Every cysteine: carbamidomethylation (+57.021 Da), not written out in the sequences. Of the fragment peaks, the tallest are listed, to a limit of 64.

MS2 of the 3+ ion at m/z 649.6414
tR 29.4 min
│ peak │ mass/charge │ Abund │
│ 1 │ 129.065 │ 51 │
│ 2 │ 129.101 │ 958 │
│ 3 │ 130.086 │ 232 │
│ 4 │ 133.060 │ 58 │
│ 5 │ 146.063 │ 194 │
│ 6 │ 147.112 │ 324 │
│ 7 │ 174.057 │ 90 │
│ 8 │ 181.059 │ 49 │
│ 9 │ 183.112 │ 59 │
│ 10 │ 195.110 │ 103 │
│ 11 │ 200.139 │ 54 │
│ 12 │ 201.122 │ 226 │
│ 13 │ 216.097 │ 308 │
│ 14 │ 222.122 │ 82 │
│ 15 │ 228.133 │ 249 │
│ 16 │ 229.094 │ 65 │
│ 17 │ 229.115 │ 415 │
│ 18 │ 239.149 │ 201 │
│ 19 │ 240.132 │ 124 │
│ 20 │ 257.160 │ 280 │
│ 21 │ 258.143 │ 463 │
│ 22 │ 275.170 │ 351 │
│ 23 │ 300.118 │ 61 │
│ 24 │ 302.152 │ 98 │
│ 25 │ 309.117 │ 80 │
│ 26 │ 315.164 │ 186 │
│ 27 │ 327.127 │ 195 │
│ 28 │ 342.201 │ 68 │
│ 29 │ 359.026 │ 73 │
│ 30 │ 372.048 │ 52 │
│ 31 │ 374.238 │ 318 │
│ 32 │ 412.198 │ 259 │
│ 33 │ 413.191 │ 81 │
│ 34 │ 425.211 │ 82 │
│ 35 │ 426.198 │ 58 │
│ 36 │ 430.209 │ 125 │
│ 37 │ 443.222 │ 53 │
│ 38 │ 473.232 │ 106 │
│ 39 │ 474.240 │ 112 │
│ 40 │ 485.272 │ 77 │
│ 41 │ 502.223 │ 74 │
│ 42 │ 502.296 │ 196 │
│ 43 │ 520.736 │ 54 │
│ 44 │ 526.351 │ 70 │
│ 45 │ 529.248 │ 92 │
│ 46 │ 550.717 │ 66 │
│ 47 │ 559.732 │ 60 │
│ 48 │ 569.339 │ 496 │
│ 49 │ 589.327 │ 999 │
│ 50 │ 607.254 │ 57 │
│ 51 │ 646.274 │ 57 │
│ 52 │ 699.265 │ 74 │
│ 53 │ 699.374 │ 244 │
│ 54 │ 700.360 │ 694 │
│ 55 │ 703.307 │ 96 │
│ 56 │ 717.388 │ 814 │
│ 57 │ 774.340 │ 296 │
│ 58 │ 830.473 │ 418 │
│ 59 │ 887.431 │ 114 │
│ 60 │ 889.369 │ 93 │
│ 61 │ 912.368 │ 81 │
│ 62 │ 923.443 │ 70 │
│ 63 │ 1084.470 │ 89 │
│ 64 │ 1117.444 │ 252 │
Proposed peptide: [Acetyl]-MKQSEENNNLQSQVQK, confident, 99%
Elemental formula: C78H131N25O31S | Calculated monoisotopic mass: 1945.9164 Da | Precursor mass error: -7.2 ppm | Explained intensity: 69% | Bond coverage: 12 of 15 | Taxon: Homo sapiens
Marked peaks: y1-H2O (129.101), y1-NH3 (130.086), a1 (146.063), y1 (147.112), b1 (174.057), int NL-CO (200.139), int QS (216.097), int NL (228.133), y2-H2O (257.160), y2-NH3 (258.143), y2 (275.170), b2 (302.152), int SQV (315.164), y3 (374.238), b3-H2O (412.198), b3 (430.209), int NLQS (443.222), int KQSE (473.232), y4-NH3 (485.272), y4 (502.296), b9-NH3++ (550.717), y5 (589.327), b10-NH3++ (607.254), b5 (646.274), y6-H2O (699.374), y6-NH3 (700.360), y6 (717.388), y7 (830.473), y15++ (887.431), b7 (889.369), b9 (1117.444)

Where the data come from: Organism of origin: Homo sapiens. Ions fragmented via HCD.